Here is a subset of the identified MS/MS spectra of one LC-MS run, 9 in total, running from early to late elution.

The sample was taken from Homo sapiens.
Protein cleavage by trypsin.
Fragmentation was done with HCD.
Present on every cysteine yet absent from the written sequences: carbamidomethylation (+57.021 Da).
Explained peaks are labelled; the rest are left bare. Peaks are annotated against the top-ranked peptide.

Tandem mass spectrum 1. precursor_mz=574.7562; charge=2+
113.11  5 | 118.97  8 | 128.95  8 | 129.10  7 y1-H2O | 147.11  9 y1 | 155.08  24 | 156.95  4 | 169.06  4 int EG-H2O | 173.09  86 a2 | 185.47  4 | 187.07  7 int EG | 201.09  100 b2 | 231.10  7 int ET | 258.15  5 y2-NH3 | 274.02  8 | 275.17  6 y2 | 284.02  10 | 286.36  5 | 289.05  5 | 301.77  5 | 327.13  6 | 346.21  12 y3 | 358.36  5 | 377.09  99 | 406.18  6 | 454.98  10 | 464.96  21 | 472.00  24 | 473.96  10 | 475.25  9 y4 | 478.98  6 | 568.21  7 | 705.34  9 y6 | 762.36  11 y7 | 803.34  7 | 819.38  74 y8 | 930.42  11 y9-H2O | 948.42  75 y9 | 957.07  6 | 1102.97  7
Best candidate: AEEGGETEAQK (prob. 99%)
Molecular formula: C45H73N13O22
Stretches of unproven order: A1-E2, E6-T7

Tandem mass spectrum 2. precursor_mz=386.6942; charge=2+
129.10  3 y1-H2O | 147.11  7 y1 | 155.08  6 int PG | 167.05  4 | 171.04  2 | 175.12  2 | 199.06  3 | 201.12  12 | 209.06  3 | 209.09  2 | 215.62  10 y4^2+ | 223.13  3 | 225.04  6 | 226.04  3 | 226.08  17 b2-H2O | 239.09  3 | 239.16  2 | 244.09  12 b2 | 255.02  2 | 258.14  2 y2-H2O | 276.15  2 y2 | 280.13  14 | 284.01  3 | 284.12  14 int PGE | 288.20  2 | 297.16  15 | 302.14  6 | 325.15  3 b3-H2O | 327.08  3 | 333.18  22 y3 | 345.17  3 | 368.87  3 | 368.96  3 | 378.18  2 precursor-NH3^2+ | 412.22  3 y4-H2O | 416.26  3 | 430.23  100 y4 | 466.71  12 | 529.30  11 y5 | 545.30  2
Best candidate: ENVPGEK (prob. 99%)
Molecular formula: C32H53N9O13
Stretches of unproven order: E1-N2

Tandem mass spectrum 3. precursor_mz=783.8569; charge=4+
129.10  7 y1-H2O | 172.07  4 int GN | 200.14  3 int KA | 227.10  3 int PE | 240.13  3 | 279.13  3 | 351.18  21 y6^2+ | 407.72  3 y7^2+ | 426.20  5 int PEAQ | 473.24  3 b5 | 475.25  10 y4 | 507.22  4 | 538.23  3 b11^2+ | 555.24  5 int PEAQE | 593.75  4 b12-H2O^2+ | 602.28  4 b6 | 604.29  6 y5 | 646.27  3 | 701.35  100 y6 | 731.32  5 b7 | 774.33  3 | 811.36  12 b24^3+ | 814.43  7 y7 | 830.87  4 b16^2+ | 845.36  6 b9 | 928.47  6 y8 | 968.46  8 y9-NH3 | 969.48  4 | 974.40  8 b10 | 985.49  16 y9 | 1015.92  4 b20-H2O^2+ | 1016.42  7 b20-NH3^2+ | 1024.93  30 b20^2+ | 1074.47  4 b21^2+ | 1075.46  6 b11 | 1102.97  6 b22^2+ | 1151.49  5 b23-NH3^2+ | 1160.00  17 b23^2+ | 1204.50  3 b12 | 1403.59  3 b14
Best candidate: GSEKAEEGGETEAQKEGSEDVGNLPEAQEK (prob. 99%)
Molecular formula: C126H202N36O57
Stretches of unproven order: G1-A5, A13-Q14, K15-E16, G17-D20, A27-K30

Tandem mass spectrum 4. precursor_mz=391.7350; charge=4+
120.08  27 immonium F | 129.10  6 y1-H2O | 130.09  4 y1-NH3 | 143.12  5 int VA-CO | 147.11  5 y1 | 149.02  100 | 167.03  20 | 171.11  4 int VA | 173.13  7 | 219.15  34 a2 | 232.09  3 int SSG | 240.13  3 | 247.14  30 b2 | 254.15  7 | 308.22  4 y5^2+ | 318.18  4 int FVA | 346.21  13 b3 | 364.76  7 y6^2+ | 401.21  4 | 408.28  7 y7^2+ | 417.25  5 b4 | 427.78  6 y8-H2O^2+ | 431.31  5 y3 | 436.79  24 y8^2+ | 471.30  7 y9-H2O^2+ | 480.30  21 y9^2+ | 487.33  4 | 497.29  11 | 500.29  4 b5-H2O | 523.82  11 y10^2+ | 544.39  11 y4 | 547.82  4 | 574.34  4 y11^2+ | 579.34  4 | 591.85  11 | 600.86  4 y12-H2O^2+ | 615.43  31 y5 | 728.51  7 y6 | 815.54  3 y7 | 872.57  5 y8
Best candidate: VFVATSSGSIAIRKK (prob. 99%)
Molecular formula: C70H122N20O20
Stretches of unproven order: V1-F2, R13-K14

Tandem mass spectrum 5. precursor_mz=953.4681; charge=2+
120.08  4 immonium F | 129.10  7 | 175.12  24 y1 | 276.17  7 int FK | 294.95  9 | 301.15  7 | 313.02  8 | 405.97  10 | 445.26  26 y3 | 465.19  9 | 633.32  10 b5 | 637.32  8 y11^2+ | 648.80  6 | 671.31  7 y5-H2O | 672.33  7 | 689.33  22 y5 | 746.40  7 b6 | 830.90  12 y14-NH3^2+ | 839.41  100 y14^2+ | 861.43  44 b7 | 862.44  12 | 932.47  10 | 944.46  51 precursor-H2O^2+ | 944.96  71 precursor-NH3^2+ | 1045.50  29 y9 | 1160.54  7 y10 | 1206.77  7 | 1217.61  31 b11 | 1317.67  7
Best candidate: IDFKELDIAGDEDNRR (prob. 90%)
Molecular formula: C80H128N24O30
Stretches of unproven order: I1-D2, F3-E5, I8-D11, E12-D13, N14-R15

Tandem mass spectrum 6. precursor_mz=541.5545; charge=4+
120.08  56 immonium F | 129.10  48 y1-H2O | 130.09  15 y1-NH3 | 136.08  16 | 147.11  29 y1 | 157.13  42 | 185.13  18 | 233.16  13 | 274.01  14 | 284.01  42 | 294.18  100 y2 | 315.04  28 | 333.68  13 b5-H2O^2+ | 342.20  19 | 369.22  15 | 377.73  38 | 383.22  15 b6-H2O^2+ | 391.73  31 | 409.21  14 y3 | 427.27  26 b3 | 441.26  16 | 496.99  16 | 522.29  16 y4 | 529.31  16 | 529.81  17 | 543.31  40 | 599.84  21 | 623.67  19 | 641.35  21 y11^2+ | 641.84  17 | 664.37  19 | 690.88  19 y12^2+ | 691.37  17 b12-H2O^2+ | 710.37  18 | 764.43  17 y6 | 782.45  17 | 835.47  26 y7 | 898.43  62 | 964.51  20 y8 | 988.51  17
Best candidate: [Acetyl]-KKQQEVVGFLEANKIDFK (prob. 90%)
Molecular formula: C99H159N25O29
Stretches of unproven order: K1-Q3, Q4-V6, G8-L10, N13-K14

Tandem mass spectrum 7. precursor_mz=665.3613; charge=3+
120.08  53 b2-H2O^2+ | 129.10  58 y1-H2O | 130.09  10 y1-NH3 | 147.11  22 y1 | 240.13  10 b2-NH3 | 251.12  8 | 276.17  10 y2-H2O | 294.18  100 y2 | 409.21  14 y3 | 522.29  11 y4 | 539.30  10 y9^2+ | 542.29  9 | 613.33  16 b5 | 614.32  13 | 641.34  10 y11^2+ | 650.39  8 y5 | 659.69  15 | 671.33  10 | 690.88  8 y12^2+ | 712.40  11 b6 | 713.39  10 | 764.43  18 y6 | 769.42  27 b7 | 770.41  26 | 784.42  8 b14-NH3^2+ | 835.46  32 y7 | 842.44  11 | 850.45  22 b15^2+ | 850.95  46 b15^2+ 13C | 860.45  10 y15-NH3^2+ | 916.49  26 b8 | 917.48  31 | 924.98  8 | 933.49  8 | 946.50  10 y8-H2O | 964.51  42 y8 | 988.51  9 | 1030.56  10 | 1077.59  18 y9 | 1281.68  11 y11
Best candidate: KQQEVVGFLEANKIDFK at M+1 (prob. 85%); alternatively none of these (prob. 15%)
Molecular formula: C91H145N23O27
Stretches of unproven order: K1-V5

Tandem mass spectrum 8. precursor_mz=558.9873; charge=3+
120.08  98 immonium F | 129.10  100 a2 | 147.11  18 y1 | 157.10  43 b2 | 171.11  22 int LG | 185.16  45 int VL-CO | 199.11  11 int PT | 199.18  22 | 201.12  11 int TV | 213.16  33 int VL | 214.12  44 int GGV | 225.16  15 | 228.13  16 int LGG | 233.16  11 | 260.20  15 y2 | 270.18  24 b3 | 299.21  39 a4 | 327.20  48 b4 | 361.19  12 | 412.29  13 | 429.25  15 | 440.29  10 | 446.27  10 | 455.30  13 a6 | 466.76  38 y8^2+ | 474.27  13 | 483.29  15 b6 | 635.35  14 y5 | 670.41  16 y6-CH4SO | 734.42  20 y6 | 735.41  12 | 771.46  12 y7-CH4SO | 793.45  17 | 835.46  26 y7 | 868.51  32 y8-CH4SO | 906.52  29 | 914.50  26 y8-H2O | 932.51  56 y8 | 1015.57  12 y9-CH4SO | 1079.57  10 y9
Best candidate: GVLGGVLFPTVEM[Oxidation]VIK (prob. 99%)
Molecular formula: C78H131N17O21S
Stretches of unproven order: G1-V2, G5-V6, E12-V14

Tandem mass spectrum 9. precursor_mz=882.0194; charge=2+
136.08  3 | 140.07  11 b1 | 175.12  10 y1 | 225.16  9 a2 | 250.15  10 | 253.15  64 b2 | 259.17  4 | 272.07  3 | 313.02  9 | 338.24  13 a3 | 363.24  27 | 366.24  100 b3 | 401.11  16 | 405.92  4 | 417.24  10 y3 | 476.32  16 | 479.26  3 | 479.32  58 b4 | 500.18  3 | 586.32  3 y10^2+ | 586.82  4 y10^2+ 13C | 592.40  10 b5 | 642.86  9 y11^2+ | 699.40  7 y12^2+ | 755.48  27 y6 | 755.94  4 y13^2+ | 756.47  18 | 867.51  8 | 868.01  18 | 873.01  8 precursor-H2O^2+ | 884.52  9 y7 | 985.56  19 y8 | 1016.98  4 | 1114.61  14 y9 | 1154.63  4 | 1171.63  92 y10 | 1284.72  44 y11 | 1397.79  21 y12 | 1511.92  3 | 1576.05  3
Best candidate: [Acetyl]-PLLLLGETEPLKLER (prob. 99%)
Molecular formula: C81H139N19O24
Stretches of unproven order: P10-K12, L13-E14